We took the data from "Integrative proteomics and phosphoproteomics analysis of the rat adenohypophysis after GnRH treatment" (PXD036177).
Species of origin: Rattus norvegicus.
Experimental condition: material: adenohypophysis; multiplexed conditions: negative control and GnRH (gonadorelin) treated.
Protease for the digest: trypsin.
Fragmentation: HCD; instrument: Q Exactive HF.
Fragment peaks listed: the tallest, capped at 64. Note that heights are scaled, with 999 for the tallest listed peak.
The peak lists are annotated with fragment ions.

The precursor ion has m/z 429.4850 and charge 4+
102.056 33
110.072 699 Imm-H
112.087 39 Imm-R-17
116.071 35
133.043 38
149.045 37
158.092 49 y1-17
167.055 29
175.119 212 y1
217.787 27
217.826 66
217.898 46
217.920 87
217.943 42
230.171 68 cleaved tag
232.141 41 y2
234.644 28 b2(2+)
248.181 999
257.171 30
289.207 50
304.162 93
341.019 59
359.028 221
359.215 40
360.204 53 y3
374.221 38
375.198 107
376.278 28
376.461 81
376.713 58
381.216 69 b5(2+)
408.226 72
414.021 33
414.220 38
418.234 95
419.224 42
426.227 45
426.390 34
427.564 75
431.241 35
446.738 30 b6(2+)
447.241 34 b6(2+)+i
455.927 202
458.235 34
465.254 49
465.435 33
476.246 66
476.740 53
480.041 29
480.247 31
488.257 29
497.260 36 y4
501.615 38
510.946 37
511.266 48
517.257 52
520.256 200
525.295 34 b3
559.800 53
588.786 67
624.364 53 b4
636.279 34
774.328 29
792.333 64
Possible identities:
  (+229.16)-THGVHMVLNHQGR, 0.90
Modifications: a TMT 6/10/11-plex tag on the N-terminus; Elemental formula: C70[13C]4H120N25[15N]O19S; Theoretical neutral mass: 1713.9048 Da; Error: +3.5 ppm; Share of listed intensity explained: 27%; From protein: Epithelial splicing regulatory protein 1 (Esrp1, B2RYD2); Location: 474-486